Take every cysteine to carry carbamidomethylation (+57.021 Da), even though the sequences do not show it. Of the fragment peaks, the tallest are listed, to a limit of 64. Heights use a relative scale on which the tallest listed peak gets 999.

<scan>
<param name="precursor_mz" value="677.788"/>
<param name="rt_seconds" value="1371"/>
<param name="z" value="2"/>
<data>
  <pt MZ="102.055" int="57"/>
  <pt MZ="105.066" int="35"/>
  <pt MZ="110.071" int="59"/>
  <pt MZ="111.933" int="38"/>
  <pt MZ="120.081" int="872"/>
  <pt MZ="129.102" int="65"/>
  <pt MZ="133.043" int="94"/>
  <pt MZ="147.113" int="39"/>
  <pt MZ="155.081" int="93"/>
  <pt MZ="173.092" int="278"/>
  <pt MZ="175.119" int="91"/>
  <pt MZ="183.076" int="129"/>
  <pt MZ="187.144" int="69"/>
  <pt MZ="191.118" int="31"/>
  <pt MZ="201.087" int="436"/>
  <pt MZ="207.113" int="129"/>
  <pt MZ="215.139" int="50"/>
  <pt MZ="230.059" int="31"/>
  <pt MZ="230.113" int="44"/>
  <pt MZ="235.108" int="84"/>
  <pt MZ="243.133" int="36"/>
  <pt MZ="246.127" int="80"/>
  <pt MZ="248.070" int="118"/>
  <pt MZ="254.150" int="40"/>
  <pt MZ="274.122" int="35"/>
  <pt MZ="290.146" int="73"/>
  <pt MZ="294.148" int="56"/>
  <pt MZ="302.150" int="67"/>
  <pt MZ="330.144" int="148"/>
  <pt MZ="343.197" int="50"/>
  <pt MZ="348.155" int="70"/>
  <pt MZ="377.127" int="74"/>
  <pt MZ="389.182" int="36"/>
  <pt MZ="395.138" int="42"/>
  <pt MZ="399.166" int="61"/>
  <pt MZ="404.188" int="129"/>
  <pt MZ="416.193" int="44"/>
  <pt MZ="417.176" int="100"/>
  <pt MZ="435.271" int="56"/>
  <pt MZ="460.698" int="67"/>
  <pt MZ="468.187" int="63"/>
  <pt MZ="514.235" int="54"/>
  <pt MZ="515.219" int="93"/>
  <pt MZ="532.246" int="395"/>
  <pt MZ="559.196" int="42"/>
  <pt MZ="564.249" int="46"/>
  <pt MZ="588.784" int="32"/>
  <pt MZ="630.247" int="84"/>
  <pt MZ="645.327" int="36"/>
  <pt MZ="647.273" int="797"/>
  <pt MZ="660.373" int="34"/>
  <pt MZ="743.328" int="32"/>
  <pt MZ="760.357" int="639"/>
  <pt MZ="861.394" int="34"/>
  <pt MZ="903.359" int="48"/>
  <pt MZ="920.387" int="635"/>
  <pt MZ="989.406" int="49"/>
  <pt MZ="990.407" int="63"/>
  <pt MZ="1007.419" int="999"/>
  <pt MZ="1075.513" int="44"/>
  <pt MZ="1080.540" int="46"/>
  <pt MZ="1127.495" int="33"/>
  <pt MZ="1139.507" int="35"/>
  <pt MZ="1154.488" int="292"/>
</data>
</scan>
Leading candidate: EAFSCIDQNRD (very high)
Molecular formula: C54H83N17O22S | Calculated monoisotopic mass: 1353.5619 Da | Taxon: Homo sapiens | Peptide ends: one end was not made by the enzyme
Interpreted peaks:
  102.055 a1
  120.081 imm(F)
  133.043 imm(C(cam))
  173.092 a2
  183.076 b2-H2O
  201.087 b2
  207.113 FS-CO internal
  230.059 SC-H2O internal
  235.108 FS internal
  246.127 CI-CO internal
  248.070 SC internal
  274.122 CI internal
  290.146 y2
  330.144 b3-H2O
  348.155 b3
  377.127 FSC-H2O internal
  395.138 FSC internal
  404.188 y3
  417.176 b4-H2O
  460.698 y7^2
  514.235 y4-H2O
  515.219 y4-NH3
  532.246 y4
  630.247 y5-NH3
  647.273 y5
  743.328 y6-NH3
  760.357 y6
  903.359 y7-NH3
  920.387 y7
  989.406 y8-H2O
  1007.419 y8
  1154.488 y9

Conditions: In terms of species, the sample is from Homo sapiens. The sample: material: right atrium biopsy; clinical group: mitral valve regurgitation; fraction: 5. Cleaved with trypsin. The spectra come from Q Exactive, and fragmentation was by HCD.